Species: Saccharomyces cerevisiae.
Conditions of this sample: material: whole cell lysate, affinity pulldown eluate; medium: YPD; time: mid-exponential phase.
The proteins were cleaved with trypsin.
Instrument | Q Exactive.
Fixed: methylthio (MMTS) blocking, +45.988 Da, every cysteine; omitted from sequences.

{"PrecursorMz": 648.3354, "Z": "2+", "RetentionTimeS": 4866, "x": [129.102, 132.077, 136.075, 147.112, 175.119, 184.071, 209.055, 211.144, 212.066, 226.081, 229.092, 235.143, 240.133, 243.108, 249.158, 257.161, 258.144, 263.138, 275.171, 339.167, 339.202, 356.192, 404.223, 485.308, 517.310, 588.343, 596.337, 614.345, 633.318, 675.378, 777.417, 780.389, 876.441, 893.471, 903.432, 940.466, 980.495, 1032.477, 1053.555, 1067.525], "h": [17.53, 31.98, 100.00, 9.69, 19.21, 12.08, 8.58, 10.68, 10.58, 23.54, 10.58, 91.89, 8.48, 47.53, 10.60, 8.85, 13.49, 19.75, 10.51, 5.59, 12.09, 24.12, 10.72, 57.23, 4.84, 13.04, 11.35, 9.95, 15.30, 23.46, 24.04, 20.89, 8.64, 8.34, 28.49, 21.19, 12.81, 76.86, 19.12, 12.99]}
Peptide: NQLYYEPLQK
Match confidence: 0.99
PTMs: none | Molecular formula: C60H90N14O18 | Theoretical neutral mass: 1294.6558 Da | Bond coverage: 7 of 9 | Protein: Transcriptional regulatory protein RCO1 (RCO1, Q04779) | Organism: Saccharomyces cerevisiae | Residues the ladder does not order: N1-Q2, P7-L8
Assignments: 147.112 [y1+], 275.171 [y2+], 485.308 [y4+], 614.345 [y5+], 777.417 [y6+], 940.466 [y7+], 1053.555 [y8+], 243.108 [b2+], 356.192 [b3+], 129.102 [y1-H2O+], 257.161 [y2-H2O+], 258.144 [y2-NH3+], 596.337 [y5-H2O+], 226.081 [b2-NH3+], 339.167 [b3-NH3+], 211.144 [internal-PL], 339.202 [internal-PLQ], 136.075 [imm(Y)]
Looks chimeric with: NNSSLFTEEVR [z=2] - 175.119 [y1+], 229.092 [b2+], 633.318 [y5+], 780.389 [y6+], 893.471 [y7+], 980.495 [y8+]